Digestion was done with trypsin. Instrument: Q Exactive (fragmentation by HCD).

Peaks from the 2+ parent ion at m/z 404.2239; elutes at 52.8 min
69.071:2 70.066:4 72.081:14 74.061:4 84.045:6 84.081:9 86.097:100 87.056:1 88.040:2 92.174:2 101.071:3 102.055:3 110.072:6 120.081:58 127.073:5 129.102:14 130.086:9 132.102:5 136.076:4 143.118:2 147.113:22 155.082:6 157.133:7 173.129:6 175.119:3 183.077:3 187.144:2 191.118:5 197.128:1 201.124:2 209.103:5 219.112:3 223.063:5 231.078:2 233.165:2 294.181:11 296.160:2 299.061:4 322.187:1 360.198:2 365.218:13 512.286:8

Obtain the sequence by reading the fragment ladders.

Precursor record: m/z 404.2239 | charge 2+ | neutral mass 806.433 Da.

y series read C-terminus first; origin at water plus a proton (19.018):
y1 147.113: +128.095 = K
y2 294.181: +147.068 = F
y3 365.218: +71.037 = A
y4 512.286: +147.068 = F
Mass difference, last y ion to MH+: 295.15 = a gap, not read here

b ions, from the N-terminus, starting at a proton (1.007):
b ion 183.077: +182.070 = a gap, not read here
b ion 296.160: +113.083 = L/I

These steps get as far as (182.070 Da)LFAFK, leaving the gaps open. Any L could be I.

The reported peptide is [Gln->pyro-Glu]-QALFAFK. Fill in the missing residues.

182.070: [Gln->pyro-Glu]-QA, 182.069 by calculation
Its calculated mass is 806.433 Da, and the precursor gives 806.433.

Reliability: high, 99%
Annotation:
86.097,immonium L/I
120.081,immonium F
147.113,y1
129.102,y1-H2O
365.218,y3
294.181,y2
84.081,immonium K-NH3
130.086,y1-NH3
512.286,y4
155.082,a2
84.045,a1
191.118,internal FA-CO
219.112,internal FA
183.077,b2
101.071,immonium Q
296.160,b3